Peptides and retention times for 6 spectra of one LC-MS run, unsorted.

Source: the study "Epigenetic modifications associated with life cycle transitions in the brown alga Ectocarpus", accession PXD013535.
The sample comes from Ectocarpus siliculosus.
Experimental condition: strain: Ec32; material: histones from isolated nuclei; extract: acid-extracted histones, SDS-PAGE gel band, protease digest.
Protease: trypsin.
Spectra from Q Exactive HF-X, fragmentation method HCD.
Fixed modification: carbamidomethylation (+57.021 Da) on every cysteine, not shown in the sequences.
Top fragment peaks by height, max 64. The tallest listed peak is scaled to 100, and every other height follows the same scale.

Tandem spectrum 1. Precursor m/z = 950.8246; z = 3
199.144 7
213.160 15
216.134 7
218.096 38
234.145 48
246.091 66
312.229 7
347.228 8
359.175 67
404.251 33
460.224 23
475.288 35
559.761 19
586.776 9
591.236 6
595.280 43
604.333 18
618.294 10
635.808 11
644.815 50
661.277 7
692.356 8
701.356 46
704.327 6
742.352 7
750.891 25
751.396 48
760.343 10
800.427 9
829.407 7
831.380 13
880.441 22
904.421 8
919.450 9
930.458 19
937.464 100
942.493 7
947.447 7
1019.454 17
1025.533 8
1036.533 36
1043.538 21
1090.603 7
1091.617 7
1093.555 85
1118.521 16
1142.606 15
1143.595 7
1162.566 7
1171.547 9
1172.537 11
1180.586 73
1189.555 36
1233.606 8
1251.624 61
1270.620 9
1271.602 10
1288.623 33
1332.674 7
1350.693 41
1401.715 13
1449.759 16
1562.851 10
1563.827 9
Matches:
* NMITGTSQADVAVLVVASGVGEFEAGISK - 0.99
Peak assignments: 199.144: int. VV, 213.160: int. VL, 216.134: y2-H2O, 218.096: a2, 234.145: y2, 246.091: b2, 312.229: int. VLV, 347.228: y3, 359.175: b3, 404.251: y4, 460.224: b4, 475.288: y5, 604.333: y6, 618.294: b6, 751.396: y7, 880.441: y8, 904.421: b9, 919.450: y9-H2O, 937.464: y9, 1019.454: b10, 1036.533: y10, 1093.555: y11, 1118.521: b11, 1162.566: y12-H2O, 1171.547: b12-H2O, 1172.537: b12-NH3, 1180.586: y12, 1189.555: b12, 1233.606: y13-H2O, 1251.624: y13, 1270.620: b13-H2O, 1271.602: b13-NH3, 1288.623: b13, 1332.674: y14-H2O, 1350.693: y14, 1401.715: b14, 1449.759: y15, 1562.851: y16
RT: 105.7 min

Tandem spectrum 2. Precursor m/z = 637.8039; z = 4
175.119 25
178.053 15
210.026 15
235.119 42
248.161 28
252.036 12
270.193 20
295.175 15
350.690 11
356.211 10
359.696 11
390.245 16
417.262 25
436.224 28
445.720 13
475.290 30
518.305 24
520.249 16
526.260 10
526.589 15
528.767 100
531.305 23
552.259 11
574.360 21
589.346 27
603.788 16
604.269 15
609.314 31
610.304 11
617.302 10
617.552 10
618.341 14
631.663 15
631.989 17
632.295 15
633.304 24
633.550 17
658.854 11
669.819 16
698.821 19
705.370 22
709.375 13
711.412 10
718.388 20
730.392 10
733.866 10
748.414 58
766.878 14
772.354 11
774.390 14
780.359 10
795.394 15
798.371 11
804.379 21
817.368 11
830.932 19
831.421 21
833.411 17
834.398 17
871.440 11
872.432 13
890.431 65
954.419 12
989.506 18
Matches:
* HPGIM[Oxidation]VGMDQKDAYVGDEAQSKR - 0.95
Peak assignments: 175.119: y1, 235.119: b2, 295.175: y5^2+, 350.690: y6-H2O^2+, 359.696: y6^2+, 390.245: y3, 445.720: y8^2+, 518.305: y4, 552.259: b5, 589.346: y5, 603.788: y11-NH3^2+, 633.550: prec-NH3^4+, 669.819: y12^2+, 698.821: b13^2+, 718.388: y6, 733.866: y13^2+, 780.359: b14^2+, 804.379: y22^3+, 833.411: y7, 872.432: y8-H2O, 890.431: y8, 954.419: b9, 989.506: y9
RT: 36.9 min

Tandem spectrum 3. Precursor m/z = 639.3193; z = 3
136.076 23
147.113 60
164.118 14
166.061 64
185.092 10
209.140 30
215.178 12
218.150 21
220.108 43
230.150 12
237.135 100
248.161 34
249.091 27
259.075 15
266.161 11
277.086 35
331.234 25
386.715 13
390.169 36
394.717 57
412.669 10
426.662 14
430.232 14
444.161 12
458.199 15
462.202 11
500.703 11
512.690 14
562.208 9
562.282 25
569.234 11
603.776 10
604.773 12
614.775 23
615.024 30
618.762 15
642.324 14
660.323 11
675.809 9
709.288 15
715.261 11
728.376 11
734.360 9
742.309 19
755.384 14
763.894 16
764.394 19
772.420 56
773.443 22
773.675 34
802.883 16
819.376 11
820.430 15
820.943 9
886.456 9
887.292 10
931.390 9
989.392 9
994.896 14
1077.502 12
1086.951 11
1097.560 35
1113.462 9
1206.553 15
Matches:
* M[Oxidation]EIATKEPNNPIAQDTK - 0.99
Peak assignments: 147.113: y1, 230.150: y2-H2O, 248.161: y2, 249.091: a2, 259.075: b2-H2O, 277.086: b2, 386.715: y7^2+, 390.169: b3, 430.232: int. ATKE, 562.282: y5, 728.376: y13^2+, 763.894: y14^2+, 764.394: y14^2+ 13C, 772.420: y7, 820.430: y15^2+, 886.456: y8, 1097.560: y10
RT: 36.1 min

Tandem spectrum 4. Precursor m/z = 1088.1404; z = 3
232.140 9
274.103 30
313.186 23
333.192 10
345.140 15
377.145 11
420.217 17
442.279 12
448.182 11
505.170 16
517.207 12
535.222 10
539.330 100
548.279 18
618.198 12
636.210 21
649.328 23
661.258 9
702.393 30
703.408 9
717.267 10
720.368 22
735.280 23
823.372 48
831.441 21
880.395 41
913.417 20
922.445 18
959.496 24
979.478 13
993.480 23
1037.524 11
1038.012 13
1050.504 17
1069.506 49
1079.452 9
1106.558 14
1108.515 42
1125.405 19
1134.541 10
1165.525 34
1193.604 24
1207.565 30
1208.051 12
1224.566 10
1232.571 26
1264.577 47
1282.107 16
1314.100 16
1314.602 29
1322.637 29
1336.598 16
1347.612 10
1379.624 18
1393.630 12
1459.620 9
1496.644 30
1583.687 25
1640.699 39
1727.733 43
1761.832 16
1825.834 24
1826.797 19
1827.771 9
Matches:
* TGDACMVNM[Oxidation]EPSKPM[Oxidation]CVESFQEYPPLGR - 0.99
Peak assignments: 232.140: y2, 274.103: b3, 313.186: int. PSK, 345.140: b4, 442.279: y4, 505.170: b5, 539.330: y5, 618.198: b6-H2O, 636.210: b6, 702.393: y6, 717.267: b7-H2O, 735.280: b7, 831.441: y7, 913.417: y15^2+, 959.496: y8, 1069.506: y18^2+, 1106.558: y9, 1125.405: b10, 1193.604: y10, 1207.565: y20^2+, 1232.571: y21-CH4SO^2+, 1264.577: y21^2+, 1282.107: y22-CH4SO^2+, 1314.100: y22^2+, 1314.602: y22^2+ 13C, 1322.637: y11, 1379.624: y23^2+, 1459.620: b25^2+, 1761.832: y15-CH4SO, 1825.834: y15
RT: 61.4 min

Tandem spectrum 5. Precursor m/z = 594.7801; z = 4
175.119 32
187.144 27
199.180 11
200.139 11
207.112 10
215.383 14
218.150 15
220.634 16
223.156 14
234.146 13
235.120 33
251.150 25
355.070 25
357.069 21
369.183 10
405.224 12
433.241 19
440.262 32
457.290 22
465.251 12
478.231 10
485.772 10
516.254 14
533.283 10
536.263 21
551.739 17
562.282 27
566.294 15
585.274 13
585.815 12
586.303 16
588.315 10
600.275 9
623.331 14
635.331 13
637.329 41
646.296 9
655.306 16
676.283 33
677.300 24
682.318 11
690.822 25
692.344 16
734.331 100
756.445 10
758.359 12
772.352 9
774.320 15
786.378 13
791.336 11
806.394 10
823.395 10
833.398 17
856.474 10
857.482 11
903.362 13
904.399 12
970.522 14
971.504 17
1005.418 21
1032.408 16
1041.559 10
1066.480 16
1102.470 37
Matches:
* HPGIMVGMDQKDAYVGDEAQSK - 0.99
Peak assignments: 234.146: y2, 235.120: b2, 405.224: b4, 433.241: y4, 478.231: int. KDAY, 536.263: b5, 562.282: y5, 635.331: b6, 646.296: b12-H2O^2+, 655.306: b12^2+, 690.822: b13^2+, 734.331: y7, 772.352: b14^2+, 823.395: b8, 833.398: y8, 1066.480: b10
RT: 45.5 min

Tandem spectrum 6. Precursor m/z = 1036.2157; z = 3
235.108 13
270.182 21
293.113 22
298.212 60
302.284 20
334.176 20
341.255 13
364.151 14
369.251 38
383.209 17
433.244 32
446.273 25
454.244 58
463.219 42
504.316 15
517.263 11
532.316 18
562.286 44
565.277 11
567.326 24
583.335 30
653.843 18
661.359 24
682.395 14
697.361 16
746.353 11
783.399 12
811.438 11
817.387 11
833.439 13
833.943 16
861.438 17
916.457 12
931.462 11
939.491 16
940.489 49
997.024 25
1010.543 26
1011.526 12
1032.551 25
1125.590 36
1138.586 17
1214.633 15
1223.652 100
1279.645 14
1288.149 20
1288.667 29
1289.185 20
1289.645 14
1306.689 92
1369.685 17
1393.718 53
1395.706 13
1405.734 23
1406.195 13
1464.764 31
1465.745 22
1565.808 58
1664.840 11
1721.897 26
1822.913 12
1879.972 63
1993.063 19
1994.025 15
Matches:
* VVVAYEPVWAIGTGVTASPAQAQEVHSAIR - 0.99
Peak assignments: 235.108: int. AY, 270.182: int. VVA, 293.113: int. YE, 298.212: b3, 334.176: int. VAY, 341.255: a4, 364.151: int. AYE, 369.251: b4, 383.209: int. PVW, 433.244: int. VVAY, 446.273: y4, 454.244: int. PVWA, 463.219: int. VAYE, 504.316: a5, 532.316: b5, 567.326: int. PVWAI, 583.335: y5, 653.843: y12^2+, 661.359: b6, 682.395: y6, 697.361: y13^2+, 783.399: y15^2+, 811.438: y7, 861.438: y17^2+, 931.462: y19-H2O^2+, 939.491: y8, 940.489: y19^2+, 997.024: y20^2+, 1010.543: y9, 1032.551: y21^2+, 1125.590: y22^2+, 1138.586: y10, 1214.633: y24-H2O^2+, 1223.652: y24^2+, 1279.645: y25-NH3^2+, 1288.149: y25^2+, 1288.667: y12-H2O, 1289.645: y12-NH3, 1306.689: y12, 1369.685: y26^2+, 1393.718: y13, 1464.764: y14, 1565.808: y15, 1664.840: y16, 1721.897: y17, 1822.913: y18, 1879.972: y19, 1993.063: y20
RT: 77.7 min